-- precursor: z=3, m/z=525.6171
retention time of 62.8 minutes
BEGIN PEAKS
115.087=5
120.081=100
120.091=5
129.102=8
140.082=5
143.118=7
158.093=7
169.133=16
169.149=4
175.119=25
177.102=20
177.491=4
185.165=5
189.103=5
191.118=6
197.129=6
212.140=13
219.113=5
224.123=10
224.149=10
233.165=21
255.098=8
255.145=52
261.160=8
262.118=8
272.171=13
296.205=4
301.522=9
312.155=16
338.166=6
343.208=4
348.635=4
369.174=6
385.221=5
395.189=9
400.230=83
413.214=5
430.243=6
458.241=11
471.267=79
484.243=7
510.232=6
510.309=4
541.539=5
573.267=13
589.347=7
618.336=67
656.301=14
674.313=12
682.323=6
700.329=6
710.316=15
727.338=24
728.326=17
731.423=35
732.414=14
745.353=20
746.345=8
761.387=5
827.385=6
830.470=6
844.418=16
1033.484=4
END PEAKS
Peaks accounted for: 175.119 (y1 +R), 272.171 (y2 +P), 343.208 (y3 +A), 400.230 (y4 +G), 471.267 (y5 +A), 618.336 (y6 +F), 731.423 (y7 +L), 262.118 (b2 +(cam)-FG), 458.241 (b4 +PV), 573.267 (b5 +D), 674.313 (b6 +T), 745.353 (b7 +A), 844.418 (b8 +V), 158.093 (y1-NH3), 255.145 (y2-NH3), 656.301 (b6-H2O), 727.338 (b7-H2O), 177.102 (a1), 430.243 (a4), 169.133 (int. PV-CO), 191.118 (int. FA-CO), 197.129 (int. PV), 219.113 (int. FA), 233.165 (int. LF-CO), 261.160 (int. LF), 312.155 (int. PVD), 369.174 (int. GPVD), 484.243 (int. PVDTA), 120.081 (imm F)
Best hit: (cam)-FGPVDTAVLFAGAPR (prob. 70%)

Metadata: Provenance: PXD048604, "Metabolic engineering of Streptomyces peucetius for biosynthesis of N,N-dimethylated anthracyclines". The specimen is from Streptomyces peucetius subsp. caesius. Protease for the digest: trypsin. Measured on Q Exactive HF (HCD).